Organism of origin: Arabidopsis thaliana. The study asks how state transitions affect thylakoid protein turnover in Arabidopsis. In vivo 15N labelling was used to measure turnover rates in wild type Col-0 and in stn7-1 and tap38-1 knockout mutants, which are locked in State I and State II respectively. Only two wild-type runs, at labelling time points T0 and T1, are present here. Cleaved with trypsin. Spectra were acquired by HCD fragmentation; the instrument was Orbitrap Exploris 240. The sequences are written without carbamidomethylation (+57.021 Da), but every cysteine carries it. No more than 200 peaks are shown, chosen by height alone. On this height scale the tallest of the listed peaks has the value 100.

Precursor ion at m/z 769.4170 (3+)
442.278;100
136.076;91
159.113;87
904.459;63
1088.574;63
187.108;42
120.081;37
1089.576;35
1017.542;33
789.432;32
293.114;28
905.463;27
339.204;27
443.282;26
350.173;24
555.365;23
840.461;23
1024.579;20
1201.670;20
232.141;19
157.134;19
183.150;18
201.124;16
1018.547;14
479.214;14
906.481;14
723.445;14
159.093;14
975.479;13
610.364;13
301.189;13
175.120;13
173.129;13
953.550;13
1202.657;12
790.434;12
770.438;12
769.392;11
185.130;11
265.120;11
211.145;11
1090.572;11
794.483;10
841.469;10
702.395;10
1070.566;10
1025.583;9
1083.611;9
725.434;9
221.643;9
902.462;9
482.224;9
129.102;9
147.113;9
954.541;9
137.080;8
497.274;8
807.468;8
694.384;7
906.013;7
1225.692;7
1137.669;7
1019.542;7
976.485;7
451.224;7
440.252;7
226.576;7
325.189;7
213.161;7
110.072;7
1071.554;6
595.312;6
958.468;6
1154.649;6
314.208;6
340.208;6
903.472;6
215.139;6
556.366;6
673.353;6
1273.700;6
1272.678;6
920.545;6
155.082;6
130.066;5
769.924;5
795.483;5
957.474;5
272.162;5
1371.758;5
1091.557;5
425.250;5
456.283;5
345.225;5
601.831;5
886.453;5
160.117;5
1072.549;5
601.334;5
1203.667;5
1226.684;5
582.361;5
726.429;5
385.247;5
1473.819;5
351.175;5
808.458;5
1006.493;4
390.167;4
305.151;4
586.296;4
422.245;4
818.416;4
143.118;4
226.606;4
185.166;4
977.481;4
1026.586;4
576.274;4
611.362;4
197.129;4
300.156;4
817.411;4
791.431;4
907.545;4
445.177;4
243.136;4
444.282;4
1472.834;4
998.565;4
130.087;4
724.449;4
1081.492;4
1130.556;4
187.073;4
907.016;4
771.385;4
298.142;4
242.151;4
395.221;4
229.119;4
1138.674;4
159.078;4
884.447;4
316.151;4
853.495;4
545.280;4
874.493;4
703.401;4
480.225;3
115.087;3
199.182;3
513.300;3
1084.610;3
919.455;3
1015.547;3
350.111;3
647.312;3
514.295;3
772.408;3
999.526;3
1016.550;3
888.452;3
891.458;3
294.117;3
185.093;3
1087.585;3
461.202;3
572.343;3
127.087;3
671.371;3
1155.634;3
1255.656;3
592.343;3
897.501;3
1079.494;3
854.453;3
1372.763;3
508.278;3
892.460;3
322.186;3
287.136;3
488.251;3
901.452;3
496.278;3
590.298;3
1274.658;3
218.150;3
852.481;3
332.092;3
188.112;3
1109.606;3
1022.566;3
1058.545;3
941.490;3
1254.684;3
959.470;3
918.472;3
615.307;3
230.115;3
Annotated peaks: 136.08 (imm Y); 137.08 (imm Y isotope); 173.13 (a2); 175.12 (y1); 201.12 (b2); 221.64 (y4++); 232.14 (y2); 272.16 (b3); 298.14 (int DIS-H2O); 314.21 (int ISL); 316.15 (int DIS); 345.23 (y3); 385.25 (b4); 425.25 (y4-NH3); 442.28 (y4); 443.28 (y4 isotope); 444.28 (y4 2nd isotope); 456.28 (b5); 601.83 (y11++); 1025.58 (y10-CH4SO); 1026.59 (y10-CH4SO isotope); 1202.66 (y11); 1203.67 (y11 isotope); 1225.69 (y12-CH4SO); 1226.68 (y12-CH4SO isotope)
Possible identities:
1. SLALALYGDISLTQITGM[+15.9949]PLGR 0.90
Mods: oxidation on M18; Error: -2.6 ppm; Bond coverage: 9 of 21; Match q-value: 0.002; Order not shown by the fragments: S1-L2, L6-S11, L12-M18